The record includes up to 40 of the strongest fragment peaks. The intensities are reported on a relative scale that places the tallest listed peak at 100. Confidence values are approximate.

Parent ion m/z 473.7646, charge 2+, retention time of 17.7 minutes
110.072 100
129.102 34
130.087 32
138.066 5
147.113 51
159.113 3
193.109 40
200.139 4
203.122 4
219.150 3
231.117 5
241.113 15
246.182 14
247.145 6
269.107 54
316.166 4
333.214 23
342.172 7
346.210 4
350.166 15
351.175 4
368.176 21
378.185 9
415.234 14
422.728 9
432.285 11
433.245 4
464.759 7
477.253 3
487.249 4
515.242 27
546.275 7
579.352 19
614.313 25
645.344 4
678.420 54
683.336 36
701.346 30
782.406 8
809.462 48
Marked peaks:
147.113	y1
246.182	y2
333.214	y3
432.285	y4
579.352	y5
678.420	y6
809.462	y7
269.107	b2
368.176	b3
515.242	b4
614.313	b5
701.346	b6
351.175	b6++
129.102	y1-H2O
130.087	y1-NH3
350.166	b3-H2O
683.336	b6-H2O
342.172	b6-H2O++
782.406	b7-H2O
241.113	a2
487.249	a4
464.759	prec-H2O++
203.122	internal MV-CO
219.150	internal VF-CO
231.117	internal MV
247.145	internal VF
378.185	internal MVF
433.245	internal VFVS
477.253	internal MVFV
110.072	imm(H)
What it could be:
  HMVFVSVK	99%
Mods: none | Chemical formula: C44H71N11O10S | Backbone bonds with an ion: 7 of 7 | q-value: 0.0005 | From protein: Large ribosomal subunit protein uL14 (rpl14, Q6LXE3) | Residues: 51-58 | Protein's organism: Methanococcus maripaludis | Order not fixed by the main ion series: none

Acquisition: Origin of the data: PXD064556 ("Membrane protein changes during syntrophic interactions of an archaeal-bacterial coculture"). The study covers Nitratidesulfovibrio vulgaris str. Hildenborough and Methanococcus maripaludis S2. Sample conditions: treatment: monoculture; material: whole cells; medium: CCMA medium, anaerobic, 37 °C; time: stationary phase. Digestion enzyme: trypsin. Fragmentation: HCD; instrument: Orbitrap Exploris 480.